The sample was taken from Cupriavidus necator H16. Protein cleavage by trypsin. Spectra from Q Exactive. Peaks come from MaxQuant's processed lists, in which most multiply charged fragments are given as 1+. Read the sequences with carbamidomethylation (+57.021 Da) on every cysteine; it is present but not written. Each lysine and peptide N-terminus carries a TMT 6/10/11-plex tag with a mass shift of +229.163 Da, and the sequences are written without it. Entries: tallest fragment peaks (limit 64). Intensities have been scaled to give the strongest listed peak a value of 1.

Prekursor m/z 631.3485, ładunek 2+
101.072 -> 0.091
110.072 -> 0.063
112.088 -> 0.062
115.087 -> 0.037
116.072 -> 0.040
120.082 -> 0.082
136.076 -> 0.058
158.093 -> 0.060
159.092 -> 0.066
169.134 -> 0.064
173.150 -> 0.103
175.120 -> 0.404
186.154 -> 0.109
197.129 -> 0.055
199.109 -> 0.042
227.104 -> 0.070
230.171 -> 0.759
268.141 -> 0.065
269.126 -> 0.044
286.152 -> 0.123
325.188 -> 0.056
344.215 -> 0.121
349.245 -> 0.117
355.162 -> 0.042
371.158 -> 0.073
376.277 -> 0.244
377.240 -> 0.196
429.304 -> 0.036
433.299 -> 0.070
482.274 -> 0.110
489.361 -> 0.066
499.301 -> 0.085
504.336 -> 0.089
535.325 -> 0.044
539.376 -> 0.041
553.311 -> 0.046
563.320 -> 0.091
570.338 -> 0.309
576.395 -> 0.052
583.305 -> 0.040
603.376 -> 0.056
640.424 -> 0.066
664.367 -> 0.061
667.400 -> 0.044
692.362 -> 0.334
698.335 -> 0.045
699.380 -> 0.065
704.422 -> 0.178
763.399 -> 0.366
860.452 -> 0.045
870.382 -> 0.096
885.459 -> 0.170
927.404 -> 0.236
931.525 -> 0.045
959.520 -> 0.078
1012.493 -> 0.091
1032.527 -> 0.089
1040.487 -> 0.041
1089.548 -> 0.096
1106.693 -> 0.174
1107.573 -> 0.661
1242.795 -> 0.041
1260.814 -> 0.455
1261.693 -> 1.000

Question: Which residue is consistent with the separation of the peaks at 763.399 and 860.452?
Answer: The spacing comes out at 97.053. That corresponds to proline (P), residue mass 97.053.

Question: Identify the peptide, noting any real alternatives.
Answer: FWEAPVQR, 0.99

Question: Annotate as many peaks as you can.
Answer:
- 175.120: y1
- 499.301: y4
- 570.338: y5
- 699.380: y6
- 885.459: y7
- 377.240: b1
- 563.320: b2
- 692.362: b3
- 763.399: b4
- 860.452: b5
- 959.520: b6
- 158.093: y1-NH3
- 286.152: y2-NH3
- 482.274: y4-NH3
- 553.311: y5-NH3
- 349.245: a1
- 535.325: a2
- 664.367: a3
- 931.525: a6
- 1261.693: parent
- 325.188: internal PVQ
- 101.072: imm(Q)
- 112.088: imm(R-NH3)
- 120.082: imm(F)
- 159.092: imm(W)
- 230.171: whole tag

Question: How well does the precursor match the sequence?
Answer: m/z calculated: 631.3482. Resulting error: +0.5 ppm.